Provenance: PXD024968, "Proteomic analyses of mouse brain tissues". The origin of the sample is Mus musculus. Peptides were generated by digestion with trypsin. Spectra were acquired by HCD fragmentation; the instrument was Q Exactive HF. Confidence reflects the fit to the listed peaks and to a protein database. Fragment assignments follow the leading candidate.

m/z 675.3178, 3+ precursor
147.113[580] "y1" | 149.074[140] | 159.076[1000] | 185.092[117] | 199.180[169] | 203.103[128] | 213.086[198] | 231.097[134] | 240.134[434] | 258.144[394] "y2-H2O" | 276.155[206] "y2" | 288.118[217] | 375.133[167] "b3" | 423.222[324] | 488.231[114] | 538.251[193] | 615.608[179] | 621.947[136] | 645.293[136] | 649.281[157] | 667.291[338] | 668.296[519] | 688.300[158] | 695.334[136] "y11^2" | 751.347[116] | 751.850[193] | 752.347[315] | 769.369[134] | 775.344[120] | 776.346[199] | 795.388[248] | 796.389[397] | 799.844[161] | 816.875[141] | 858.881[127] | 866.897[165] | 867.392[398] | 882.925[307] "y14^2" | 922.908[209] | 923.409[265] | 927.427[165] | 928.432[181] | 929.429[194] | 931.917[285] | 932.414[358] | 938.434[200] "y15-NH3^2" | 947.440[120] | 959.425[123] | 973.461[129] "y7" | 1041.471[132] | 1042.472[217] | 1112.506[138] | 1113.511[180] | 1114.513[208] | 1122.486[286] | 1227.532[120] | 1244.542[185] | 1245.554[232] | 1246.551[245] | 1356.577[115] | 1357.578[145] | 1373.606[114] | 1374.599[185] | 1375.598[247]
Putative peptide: MQDLFSSNKYKENYEK (confidence 0.90)
Modified residues: none
Monoisotopic mass: 2022.9357 Da
Cleavages seen: 6 of 15
Source protein: Nebulin (Neb, A0A571BF58)
Location: 87-102